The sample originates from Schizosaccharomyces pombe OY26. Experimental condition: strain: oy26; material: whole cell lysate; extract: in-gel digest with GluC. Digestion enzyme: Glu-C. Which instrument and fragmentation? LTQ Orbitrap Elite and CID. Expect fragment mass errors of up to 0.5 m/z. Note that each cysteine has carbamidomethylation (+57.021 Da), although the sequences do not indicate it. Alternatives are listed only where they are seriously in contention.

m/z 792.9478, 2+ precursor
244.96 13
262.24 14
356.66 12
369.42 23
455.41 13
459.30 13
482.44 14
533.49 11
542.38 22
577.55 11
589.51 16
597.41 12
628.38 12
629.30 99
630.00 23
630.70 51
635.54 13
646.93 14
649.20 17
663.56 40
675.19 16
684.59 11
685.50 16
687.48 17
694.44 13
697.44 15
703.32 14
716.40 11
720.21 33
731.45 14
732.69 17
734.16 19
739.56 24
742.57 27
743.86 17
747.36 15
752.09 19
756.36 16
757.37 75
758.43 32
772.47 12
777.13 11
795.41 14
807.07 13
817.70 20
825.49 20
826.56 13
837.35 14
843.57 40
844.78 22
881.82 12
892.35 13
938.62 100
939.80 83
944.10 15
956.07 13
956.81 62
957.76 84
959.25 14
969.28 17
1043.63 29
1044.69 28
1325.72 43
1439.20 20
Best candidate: no reliable match